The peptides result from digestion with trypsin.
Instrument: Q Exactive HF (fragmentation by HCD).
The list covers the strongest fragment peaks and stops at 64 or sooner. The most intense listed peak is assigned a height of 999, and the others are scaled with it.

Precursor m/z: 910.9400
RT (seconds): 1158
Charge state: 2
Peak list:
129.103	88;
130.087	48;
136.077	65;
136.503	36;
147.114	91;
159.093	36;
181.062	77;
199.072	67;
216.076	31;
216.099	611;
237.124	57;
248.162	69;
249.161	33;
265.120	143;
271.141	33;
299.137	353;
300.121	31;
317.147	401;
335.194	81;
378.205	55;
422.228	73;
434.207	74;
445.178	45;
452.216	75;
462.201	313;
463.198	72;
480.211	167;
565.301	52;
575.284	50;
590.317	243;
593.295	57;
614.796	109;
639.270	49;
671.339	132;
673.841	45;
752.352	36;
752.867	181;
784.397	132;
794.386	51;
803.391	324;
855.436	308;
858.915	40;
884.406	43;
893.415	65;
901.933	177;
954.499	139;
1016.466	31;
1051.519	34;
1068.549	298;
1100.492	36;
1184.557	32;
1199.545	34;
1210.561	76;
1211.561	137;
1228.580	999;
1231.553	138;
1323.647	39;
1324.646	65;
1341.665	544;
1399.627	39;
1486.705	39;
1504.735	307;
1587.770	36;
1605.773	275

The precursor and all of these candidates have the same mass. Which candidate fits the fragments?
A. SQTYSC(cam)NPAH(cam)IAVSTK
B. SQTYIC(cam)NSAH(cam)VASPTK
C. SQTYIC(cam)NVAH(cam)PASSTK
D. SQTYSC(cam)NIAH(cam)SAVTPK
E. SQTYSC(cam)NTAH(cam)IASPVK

The answer is C, SQTYIC(cam)NVAH(cam)PASSTK. Counting the matched b and y ions gives 12 for A, 16 for B, 22 for C, 10 for D and 10 for E.

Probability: 0.90
Ion assignments:
y1-H2O	129.103
y1-NH3	130.087
Y immonium	136.077
y1	147.114
b2-NH3	199.072
b2	216.099
int. TY-CO	237.124
y2	248.162
int. TY	265.120
b3-H2O	299.137
b3-NH3	300.121
b3	317.147
y3	335.194
int. TYI	378.205
y4	422.228
a4	452.216
b4-H2O	462.201
b4	480.211
a5	565.301
b5-H2O	575.284
y6	590.317
b5	593.295
y11(2+)	614.796
y12(2+)	671.339
y13(2+)	752.867
y7	784.397
y14-H2O(2+)	794.386
y14(2+)	803.391
y8	855.436
y15-NH3(2+)	858.915
p-H2O(2+)	901.933
y9	954.499
y10-NH3	1051.519
y10	1068.549
y11-H2O	1210.561
y11-NH3	1211.561
y11	1228.580
b10	1231.553
y12-H2O	1323.647
y12-NH3	1324.646
y12	1341.665
y13-H2O	1486.705
y13	1504.735
y14-H2O	1587.770
y14	1605.773